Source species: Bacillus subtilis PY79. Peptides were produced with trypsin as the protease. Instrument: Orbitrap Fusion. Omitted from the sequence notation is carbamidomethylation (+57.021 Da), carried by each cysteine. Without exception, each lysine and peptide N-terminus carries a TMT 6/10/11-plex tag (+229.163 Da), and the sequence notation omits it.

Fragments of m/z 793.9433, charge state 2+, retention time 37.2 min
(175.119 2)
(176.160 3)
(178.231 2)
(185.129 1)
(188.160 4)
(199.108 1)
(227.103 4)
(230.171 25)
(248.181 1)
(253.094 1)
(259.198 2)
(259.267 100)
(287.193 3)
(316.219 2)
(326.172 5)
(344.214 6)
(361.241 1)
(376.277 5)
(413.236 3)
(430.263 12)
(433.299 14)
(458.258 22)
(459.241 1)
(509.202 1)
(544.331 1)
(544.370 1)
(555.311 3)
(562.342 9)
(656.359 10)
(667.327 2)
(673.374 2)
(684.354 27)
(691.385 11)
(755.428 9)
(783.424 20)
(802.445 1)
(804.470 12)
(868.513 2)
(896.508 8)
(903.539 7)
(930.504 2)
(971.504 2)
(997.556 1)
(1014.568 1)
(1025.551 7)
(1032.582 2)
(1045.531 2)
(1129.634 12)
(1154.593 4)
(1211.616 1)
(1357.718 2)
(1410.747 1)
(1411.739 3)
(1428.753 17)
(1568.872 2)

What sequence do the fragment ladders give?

Precursor at m/z 793.9433 and 2+, hence neutral mass 1585.872 Da.

y ladder, read from the C-terminal end, beginning with water plus a proton (19.018):
y1 376.277: +357.259 = K(+229.16)
y2 433.299: +57.022 = G
y3 562.342: +129.043 = E
y4 691.385: +129.043 = E
y5 804.470: +113.085 = L/I
y6 903.539: +99.069 = V
y7 1032.582: +129.043 = E
y8 1129.634: +97.052 = P
Mass difference, last y ion to MH+: 457.25 = a gap consistent with M + P, or N + N, after taking off the terminal +229.16

Beginning at a proton (1.007), read the b ions from the N-terminus:
b1 287.193: +286.186 = G with the terminal +229.16
b2 344.214: +57.021 = G
b3 458.258: +114.044 = N
b4 555.311: +97.053 = P
b5 684.354: +129.043 = E
b6 783.424: +99.070 = V
b7 896.508: +113.084 = L/I
b8 1025.551: +129.043 = E
b9 1154.593: +129.042 = E
b10 1211.616: +57.023 = G
From the final b ion to the full peptide (MH+, water subtracted): 357.25 = K(+229.16)

Sequence matched: GGNPEVIEEGK (theoretical mass 1585.872 Da). These steps cannot tell L from I.

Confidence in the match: 0.99
Peak assignments: 684.354: b5, 230.171: whole tag, 458.258: b3, 783.424: b6, 433.299: y2, 430.263: a3, 1129.634: y8, 804.470: y5, 691.385: y4, 656.359: a5, 562.342: y3, 755.428: a6, 896.508: b7, 1025.551: b8, 903.539: y6, 344.214: b2, 376.277: y1, 326.172: internal PEV, 227.103: internal PE, 1154.593: b9, 287.193: b1, 555.311: b4, 673.374: y4-H2O, 316.219: a2, 1032.582: y7, 868.513: a7, 259.198: a1, 667.327: b5-NH3, 544.331: y3-H2O, 997.556: a8, 199.108: internal PE-CO, 1211.616: b10, 1014.568: y7-H2O